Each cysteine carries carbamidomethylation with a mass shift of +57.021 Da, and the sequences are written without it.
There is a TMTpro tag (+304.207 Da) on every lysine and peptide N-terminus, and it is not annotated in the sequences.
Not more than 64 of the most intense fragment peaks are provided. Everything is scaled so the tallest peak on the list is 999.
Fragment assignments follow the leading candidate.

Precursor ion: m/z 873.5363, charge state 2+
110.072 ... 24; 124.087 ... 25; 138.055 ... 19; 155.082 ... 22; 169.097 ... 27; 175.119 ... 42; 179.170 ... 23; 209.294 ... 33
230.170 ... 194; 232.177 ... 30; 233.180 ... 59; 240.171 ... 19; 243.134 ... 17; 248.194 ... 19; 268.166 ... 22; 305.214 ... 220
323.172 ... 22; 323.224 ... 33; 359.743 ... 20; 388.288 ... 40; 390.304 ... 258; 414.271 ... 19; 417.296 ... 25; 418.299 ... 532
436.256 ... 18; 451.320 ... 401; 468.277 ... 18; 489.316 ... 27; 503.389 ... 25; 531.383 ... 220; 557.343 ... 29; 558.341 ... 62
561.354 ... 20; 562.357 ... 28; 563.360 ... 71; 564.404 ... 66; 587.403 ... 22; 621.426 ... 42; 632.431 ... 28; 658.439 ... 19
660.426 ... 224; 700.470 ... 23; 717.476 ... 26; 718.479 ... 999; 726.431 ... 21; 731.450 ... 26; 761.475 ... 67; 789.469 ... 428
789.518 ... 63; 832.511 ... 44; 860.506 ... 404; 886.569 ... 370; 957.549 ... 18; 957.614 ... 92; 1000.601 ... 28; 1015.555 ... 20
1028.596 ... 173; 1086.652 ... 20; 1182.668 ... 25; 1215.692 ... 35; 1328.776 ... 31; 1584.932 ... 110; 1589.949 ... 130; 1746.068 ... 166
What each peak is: y1 at 451.320, y2 at 564.404, y3 at 621.426, y4 at 718.479, y5 at 789.518, y6 at 886.569, y7 at 957.614, y8 at 1086.652, y9 at 1215.692, y10 at 1328.776, b1 at 418.299, b2 at 531.383, b3 at 660.426, b4 at 789.469, b5 at 860.506, b7 at 1028.596, b9 at 1182.668, y4-H2O at 700.470, a1 at 390.304, a2 at 503.389, a3 at 632.431, a4 at 761.475, a5 at 832.511, a7 at 1000.601, parent at 1746.068, int PG at 155.082, int AP at 169.097, int IE at 243.134, int PGI at 268.166, int PAPG at 323.172, int PAPGI at 436.256, intact tag at 305.214
Top candidate: IIEEAPAPGIK
Certainty: 99%
Calculated mass: 1745.0584 Da | Backbone bonds with an ion: 10 of 10 | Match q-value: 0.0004 | Protein: Methylcrotonoyl-CoA carboxylase subunit alpha, mitochondrial (MCCC1, Q96RQ3) | Protein positions: 285-295 | Measured neutral mass: 1745.058 Da

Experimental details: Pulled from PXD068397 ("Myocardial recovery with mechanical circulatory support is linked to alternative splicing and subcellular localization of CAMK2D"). Organism: Homo sapiens. Protease: trypsin. Spectra from Q Exactive HF-X. Processing: isotope clusters collapsed and converted to charge 1; other peaks left as measured.